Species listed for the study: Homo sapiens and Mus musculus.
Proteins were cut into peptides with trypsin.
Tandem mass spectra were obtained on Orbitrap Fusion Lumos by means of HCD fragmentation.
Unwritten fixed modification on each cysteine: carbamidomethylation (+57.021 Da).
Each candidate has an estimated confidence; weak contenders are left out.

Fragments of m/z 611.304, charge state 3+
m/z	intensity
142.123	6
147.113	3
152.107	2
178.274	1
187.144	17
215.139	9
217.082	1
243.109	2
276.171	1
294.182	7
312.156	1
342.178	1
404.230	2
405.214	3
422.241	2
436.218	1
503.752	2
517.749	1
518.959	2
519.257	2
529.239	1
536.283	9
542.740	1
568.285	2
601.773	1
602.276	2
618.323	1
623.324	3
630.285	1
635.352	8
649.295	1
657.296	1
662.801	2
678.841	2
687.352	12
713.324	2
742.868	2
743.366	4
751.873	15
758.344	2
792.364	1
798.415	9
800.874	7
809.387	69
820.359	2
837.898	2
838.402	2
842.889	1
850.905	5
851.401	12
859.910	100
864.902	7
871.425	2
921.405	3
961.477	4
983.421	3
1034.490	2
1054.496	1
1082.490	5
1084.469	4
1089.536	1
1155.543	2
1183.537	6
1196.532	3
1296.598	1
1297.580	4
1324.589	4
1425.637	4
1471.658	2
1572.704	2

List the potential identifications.
ITDEQRQYYVNQFK - near certain

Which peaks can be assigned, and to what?
147.113 -> y1, 294.182 -> y2, 422.241 -> y3, 536.283 -> y4, 635.352 -> y5, 798.415 -> y6, 961.477 -> y7, 1089.536 -> y8, 623.324 -> y9²⁺, 687.352 -> y10²⁺, 751.873 -> y11²⁺, 809.387 -> y12²⁺, 859.910 -> y13²⁺, 215.139 -> b2, 743.366 -> b6, 871.425 -> b7, 436.218 -> b7²⁺, 1034.490 -> b8, 517.749 -> b8²⁺, 276.171 -> y2-H2O, 404.230 -> y3-H2O, 405.214 -> y3-NH3, 519.257 -> y4-NH3, 618.323 -> y5-NH3, 678.841 -> y10-NH3²⁺, 742.868 -> y11-H2O²⁺, 800.874 -> y12-NH3²⁺, 850.905 -> y13-H2O²⁺, 851.401 -> y13-NH3²⁺, 312.156 -> b3-H2O, 187.144 -> a2, 217.082 -> internal-TD, 243.109 -> internal-NQ, 342.178 -> internal-VNQ, 529.239 -> internal-DEQR

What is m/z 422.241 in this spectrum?
Ion: y3. m/z: 422.241. Corresponds to the last 3 residues (QFK), charge 1+.

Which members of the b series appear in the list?
b2, b6, b7 and b8.

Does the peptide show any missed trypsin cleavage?
1, on the C-terminal side of R6.

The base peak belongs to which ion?
That's y13²⁺ at m/z 859.910, in other words the last 13 residues (TDEQRQYYVNQFK), charge 2+.